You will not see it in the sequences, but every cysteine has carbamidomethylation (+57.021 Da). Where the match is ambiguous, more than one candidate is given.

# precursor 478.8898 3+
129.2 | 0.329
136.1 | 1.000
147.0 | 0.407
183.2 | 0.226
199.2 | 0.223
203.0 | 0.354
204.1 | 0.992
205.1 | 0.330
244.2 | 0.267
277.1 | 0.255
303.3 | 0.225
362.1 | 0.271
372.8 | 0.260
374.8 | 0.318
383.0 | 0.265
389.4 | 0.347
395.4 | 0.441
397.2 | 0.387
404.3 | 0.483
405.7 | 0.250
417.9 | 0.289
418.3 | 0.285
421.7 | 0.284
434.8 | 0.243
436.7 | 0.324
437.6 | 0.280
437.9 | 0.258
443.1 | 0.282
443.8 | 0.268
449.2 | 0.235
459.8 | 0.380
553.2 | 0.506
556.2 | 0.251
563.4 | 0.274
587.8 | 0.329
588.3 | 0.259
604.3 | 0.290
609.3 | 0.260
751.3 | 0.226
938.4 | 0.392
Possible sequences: {"YPTEEM[+15.9949]HIDVGK": 0.99}
Modified residues: oxidation on M6
Elemental formula: C62H95N15O22S
Theoretical neutral mass: 1433.6497 Da
Share of listed intensity explained: 28%
Bond coverage: 6 of 11
Taxon: Trichodesmium erythraeum
Measured neutral mass: 1433.648 Da
Marked peaks: Y immonium 136.1; y1 147.0; y2 204.1; y3 303.3; b3 362.1; y4 418.3; b7-18^2 443.8; y10^2 587.8

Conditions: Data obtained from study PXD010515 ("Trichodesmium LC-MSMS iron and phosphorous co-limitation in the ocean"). The analysed material came from Trichodesmium erythraeum IMS101. Sample details: strain: IMS101. The proteins were cleaved with trypsin. The instrument used was Orbitrap Fusion. Fragments were measured at unit resolution, so match them within 0.5 m/z.